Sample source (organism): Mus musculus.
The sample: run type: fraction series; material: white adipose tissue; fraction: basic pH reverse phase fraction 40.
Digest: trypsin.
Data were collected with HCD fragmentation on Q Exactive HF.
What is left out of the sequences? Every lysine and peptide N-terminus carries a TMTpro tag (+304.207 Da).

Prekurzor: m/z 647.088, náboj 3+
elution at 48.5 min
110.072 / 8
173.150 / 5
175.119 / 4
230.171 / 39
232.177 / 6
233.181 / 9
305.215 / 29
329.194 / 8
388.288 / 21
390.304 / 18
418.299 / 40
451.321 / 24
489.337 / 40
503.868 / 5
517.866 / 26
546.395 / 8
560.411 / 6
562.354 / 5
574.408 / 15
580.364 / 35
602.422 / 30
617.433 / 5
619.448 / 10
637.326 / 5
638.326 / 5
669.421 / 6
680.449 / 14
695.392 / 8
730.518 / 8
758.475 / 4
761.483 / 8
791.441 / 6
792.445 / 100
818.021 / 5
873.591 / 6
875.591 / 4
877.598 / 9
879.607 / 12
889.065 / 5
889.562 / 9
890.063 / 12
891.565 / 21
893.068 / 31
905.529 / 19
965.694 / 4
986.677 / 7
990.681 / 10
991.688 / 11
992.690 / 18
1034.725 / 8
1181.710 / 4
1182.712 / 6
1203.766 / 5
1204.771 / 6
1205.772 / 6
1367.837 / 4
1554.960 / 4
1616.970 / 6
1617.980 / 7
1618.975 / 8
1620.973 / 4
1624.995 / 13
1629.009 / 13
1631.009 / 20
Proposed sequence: LAIKLPDEK
Confidence: 99%
Could also be: -
PTMs: only the fixed ones
Backbone bonds with an ion: 8 of 8
Protein: ATP-dependent 6-phosphofructokinase, platelet type (Pfkp, Q9WUA3)
Residues: 396-404
Species: Mus musculus
Neutral mass: 1938.242 Da
Residues whose order the peaks leave open: none
What each peak is: 305.215 whole tag | 390.304 a1 | 418.299 b1 | 451.321 y1 | 489.337 b2 | 517.866 b4^2+ | 546.395 IK internal | 562.354 y2-H2O | 574.408 b5^2+ | 580.364 y2 | 602.422 b3 | 617.433 AIK internal | 669.421 y6^2+ | 680.449 b7^2+ | 695.392 y3 | 730.518 AIKL internal | 758.475 KLPD internal | 761.483 y8^2+ | 792.445 y4 | 905.529 y5 | 1034.725 b4